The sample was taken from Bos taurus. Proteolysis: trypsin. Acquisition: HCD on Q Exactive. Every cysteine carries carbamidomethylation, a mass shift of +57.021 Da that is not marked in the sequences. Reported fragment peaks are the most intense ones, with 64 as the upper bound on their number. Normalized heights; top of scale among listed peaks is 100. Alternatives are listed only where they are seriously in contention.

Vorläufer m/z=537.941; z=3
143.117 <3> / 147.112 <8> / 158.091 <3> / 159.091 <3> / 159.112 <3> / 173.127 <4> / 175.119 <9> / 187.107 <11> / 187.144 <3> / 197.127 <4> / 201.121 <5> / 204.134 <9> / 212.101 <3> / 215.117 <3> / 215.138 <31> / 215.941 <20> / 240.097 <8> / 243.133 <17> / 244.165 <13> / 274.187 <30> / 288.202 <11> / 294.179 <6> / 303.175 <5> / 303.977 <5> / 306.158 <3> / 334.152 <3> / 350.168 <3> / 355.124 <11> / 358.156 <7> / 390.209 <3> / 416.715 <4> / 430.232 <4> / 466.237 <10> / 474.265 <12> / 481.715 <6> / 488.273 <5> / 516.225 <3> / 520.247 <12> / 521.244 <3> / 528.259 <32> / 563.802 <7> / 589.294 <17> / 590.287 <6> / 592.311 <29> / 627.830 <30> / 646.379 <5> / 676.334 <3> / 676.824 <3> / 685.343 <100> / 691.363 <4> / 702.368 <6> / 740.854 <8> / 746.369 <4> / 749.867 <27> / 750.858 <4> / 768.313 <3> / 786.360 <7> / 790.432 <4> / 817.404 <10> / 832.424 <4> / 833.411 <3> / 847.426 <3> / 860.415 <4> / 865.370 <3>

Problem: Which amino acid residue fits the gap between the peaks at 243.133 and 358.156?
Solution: Delta = 115.023; match: aspartate (D) (residue mass 115.027).

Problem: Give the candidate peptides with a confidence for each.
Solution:
- LEDAGALRPQEEAGR (very high, 99%)

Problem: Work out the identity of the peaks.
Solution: 685.343 y_13++; 215.138 a_2+; 627.830 y_12++; 592.311 y_11++; 749.867 y_14++; 243.133 b_2+; 175.119 y_1+; 740.854 y_14-H2O++; 563.802 y_10++; 358.156 b_3+; 303.175 y_3+; 676.824 y_13-NH3++; 676.334 y_13-H2O++; 215.117 y_2-NH3+; 158.091 y_1-NH3+

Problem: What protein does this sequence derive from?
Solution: Pentraxin-related protein PTX3 (PTX3, Q0VCG9), residues 134 to 148.

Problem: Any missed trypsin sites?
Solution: Zero missed sites.